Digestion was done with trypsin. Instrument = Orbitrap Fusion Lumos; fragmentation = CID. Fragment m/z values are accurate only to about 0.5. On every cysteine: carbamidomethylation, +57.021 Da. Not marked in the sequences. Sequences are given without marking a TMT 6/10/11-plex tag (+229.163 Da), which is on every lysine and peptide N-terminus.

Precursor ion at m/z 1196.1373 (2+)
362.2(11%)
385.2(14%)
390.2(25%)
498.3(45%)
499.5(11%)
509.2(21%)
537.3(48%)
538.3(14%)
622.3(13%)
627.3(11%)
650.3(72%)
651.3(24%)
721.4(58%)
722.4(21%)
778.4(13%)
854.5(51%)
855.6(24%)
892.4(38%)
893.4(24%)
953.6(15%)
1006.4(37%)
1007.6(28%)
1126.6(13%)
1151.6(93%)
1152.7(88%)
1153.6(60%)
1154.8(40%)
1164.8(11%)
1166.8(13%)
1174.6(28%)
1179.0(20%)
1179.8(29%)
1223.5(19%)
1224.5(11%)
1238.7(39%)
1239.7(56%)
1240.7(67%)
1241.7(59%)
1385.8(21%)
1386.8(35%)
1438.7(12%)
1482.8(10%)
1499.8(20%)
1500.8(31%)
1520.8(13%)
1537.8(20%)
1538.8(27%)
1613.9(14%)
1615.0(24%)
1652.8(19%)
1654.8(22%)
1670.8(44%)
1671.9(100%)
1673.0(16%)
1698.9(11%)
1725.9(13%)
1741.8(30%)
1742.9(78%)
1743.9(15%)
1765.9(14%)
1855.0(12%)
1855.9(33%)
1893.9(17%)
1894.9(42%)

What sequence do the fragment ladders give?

The uncharged mass of the precursor at m/z 1196.1373 (2+) is 2390.260 Da.

y-ion series, C-terminus onward, starting at 19.018 (water plus a proton):
y(n) 385.2: +366.2 = unidentified residues
y(n) 498.3: +113.1 = L/I
y(n) 627.3: +129.0 = E
y(n) 854.5: +227.2 = a gap that may be A + R, or L/I + N, or Q + V (this step gives no order)
y(n) 953.6: +99.1 = V
y(n) 1151.6: +198.0 = a gap that may be P + T, or V + V (this step gives no order)
y(n) 1238.7: +87.1 = S
y(n) 1385.8: +147.1 = F
y(n) 1499.8: +114.0 = N
y(n) 1613.9: +114.1 = N
y(n) 1670.8: +56.9 = G
y(n) 1741.8: +71.0 = A
y(n) 1855.0: +113.2 = L/I
Spacing between the final y ion and MH+: 536.3 = a gap that may be C(+57.02) + F, or C(+57.02) + M(+15.99), after taking off the terminal +229.16 (this step gives no order)

b series | from N-terminus | start H+ (1.007):
b1 390.2: +389.2 = C(+57.02) with the terminal +229.16
b2 537.3: +147.1 = F
b3 650.3: +113.0 = L/I
b4 721.4: +71.1 = A
b5 778.4: +57.0 = G
b6 892.4: +114.0 = N
b7 1006.4: +114.0 = N
b9 1240.7: +234.3 = a gap that may be A + Y, or F + S, or H + P, or M(+15.99) + S (this step gives no order)
b11 1438.7: +198.0 = a gap that may be P + T, or V + V (this step gives no order)
b12 1537.8: +99.1 = V
b(n) 1893.9: +356.1 = unidentified residues

From these steps alone: CFLAGNNFS[198.0]V[227.2]EL[366.2]. Mass does not tell L from I, so L stands for either.

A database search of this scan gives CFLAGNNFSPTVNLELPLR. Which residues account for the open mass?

- PT: calculated 198.100, observed 198.0
- NL: calculated 227.127, observed 227.2
- PLR: calculated 366.238, observed 366.2
The whole peptide comes to 2390.262 Da, against 2390.260 measured.

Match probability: 0.99
What each peak is:
ion	m/z
a1	362.2
y3	385.2
b1	390.2
y4	498.3
y4 iso1	499.5
a2	509.2
b2	537.3
b2 iso1	538.3
a3	622.3
y5	627.3
b3	650.3
b3 iso1	651.3
b4	721.4
b4 iso1	722.4
b5	778.4
y7	854.5
y7 iso1	855.6
b6	892.4
b6 iso1	893.4
y8	953.6
b7	1006.4
b7 iso1	1007.6
y10	1151.6
b9-17	1223.5
b9-17 iso1	1224.5
y11	1238.7
b9	1240.7
b9 iso1	1241.7
y12	1385.8
b11	1438.7
y13-17	1482.8
y13	1499.8
b12-17	1520.8
b12	1537.8
y14	1613.9
y15-18	1652.8
y15	1670.8
y16	1741.8
y17	1855.0
b15	1893.9